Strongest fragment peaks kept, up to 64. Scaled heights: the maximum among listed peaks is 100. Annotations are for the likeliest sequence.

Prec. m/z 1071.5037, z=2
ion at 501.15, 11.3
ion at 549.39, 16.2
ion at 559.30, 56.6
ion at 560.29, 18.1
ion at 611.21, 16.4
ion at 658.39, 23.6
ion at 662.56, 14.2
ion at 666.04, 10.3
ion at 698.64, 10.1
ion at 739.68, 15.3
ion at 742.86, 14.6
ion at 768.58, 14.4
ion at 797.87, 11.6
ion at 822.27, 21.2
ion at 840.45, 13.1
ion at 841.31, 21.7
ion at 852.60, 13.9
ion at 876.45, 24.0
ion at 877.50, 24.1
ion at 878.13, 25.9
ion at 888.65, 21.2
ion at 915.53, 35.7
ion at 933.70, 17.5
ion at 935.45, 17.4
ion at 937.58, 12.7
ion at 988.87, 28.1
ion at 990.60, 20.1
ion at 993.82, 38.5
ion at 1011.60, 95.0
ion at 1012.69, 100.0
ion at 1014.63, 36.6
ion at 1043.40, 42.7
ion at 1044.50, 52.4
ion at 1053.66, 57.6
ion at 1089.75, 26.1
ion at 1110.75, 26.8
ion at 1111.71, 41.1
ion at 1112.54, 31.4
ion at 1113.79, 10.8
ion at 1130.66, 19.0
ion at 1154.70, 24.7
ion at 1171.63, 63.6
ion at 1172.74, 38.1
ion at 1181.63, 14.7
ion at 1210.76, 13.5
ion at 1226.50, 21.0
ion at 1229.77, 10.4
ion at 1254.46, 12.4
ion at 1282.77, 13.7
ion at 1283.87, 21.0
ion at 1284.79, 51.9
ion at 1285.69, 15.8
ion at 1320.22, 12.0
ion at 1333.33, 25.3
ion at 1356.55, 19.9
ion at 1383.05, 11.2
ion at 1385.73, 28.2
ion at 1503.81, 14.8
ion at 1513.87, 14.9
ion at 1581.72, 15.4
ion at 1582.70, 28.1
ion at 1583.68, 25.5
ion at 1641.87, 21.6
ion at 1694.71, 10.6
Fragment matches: 1171.63 y9; 1284.79 y10; 1043.40 y8; 1172.74 y9+i; 915.53 y7; 1385.73 y11; 878.13 y14^2; 658.39 y5; 1641.87 y13; 1285.69 y10+i; 1581.72 b13-NH3; 1513.87 y12; 840.45 b7-H2O; 501.15 b4
Top hit: EEELQQTLQQEQNMLDR(+10)
Conf.: confident, 99%
Calculated mass: 2140.9934 Da | Precursor error: -0.3 ppm | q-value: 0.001 | Protein's organism: Mus musculus | Order taken from the database: E11-Q12, N13-R17

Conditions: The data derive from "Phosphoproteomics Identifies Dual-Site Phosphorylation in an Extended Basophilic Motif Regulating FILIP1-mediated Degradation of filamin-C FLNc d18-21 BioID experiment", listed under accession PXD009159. Sample: Mus musculus. The protease used was trypsin. These spectra were measured on LTQ Orbitrap Elite. Fragment masses are of low resolution, good to about 0.5 m/z.